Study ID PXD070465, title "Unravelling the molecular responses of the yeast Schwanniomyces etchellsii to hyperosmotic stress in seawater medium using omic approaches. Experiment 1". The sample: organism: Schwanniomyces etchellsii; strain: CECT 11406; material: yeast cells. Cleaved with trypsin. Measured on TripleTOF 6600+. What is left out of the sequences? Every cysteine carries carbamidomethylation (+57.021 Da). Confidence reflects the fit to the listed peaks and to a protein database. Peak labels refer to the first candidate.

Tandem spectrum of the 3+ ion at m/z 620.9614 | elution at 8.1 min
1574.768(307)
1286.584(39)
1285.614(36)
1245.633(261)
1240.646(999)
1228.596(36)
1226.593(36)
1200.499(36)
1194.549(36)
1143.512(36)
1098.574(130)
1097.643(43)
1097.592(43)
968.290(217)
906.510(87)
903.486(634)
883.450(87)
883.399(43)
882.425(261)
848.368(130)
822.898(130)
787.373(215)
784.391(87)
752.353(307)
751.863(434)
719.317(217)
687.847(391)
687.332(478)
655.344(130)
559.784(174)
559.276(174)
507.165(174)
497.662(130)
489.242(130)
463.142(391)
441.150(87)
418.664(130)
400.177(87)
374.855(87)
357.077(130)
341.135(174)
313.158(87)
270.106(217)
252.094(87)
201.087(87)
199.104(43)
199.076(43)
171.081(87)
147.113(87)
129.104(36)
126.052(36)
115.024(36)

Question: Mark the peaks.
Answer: 489.242 -> y4, 719.317 -> y6, 848.368 -> y7, 559.276 -> y9²⁺, 1245.633 -> y10, 687.332 -> y11²⁺, 751.863 -> y12²⁺, 787.373 -> y13²⁺, 822.898 -> y14²⁺, 1228.596 -> y10-NH3, 270.106 -> b3-H2O, 883.399 -> b8-NH3

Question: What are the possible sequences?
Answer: ESAAEQQRIETEEANR, high, 99%

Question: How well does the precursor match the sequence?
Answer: Error +0.8 ppm vs. calculated m/z 620.9609.

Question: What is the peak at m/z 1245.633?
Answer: You are looking at y10 at m/z 1245.633, which corresponds to the last 10 residues (QRIETEEANR), charge 1+.

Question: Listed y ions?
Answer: y4, y6, y7, y9, y10, y11, y12, y13 and y14.

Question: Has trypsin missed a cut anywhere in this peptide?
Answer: 1 altogether: after R8.